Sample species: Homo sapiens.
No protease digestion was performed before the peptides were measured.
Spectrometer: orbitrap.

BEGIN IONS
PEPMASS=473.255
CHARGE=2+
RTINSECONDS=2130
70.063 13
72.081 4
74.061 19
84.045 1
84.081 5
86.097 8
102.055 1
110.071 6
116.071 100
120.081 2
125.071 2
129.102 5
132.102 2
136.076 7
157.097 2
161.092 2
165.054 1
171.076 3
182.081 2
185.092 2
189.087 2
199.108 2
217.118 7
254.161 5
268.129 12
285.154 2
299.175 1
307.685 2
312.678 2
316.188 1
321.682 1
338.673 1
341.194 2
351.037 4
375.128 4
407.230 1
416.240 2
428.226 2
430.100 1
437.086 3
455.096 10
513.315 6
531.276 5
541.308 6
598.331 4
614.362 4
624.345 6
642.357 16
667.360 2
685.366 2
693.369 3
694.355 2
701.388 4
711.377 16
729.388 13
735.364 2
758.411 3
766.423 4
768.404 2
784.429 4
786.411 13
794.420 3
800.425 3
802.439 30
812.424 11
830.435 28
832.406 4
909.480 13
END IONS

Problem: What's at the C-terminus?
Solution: P (proline).

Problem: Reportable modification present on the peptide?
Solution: None.

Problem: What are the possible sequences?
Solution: SPRSITSTP
Confidence: very high, 99%
Also possible: none found

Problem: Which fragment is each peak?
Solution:
  116.07 y1+
  217.12 y2+
  185.09 b2+
  341.19 b3+
  428.23 b4+
  541.31 b5+
  642.36 b6+
  321.68 b6++
  729.39 b7+
  830.44 b8+
  199.11 y2-H2O+
  624.35 b6-H2O+
  312.68 b6-H2O++
  711.38 b7-H2O+
  812.42 b8-H2O+
  157.10 a2+
  513.32 a5+
  614.36 a6+
  802.44 a8+
  161.09 internal-TS-CO
  171.08 internal-TS-H2O
  189.09 internal-TS
  254.16 internal-PR
  70.06 imm P
  74.06 imm T
  86.10 imm L/I

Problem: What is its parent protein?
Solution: Ankycorbin (RAI14, Q9P0K7), residues 290 to 298.

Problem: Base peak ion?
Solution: Peak m/z 116.071 -> y1+: the last residue (P), charge 1+.

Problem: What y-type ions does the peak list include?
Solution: y1 and y2.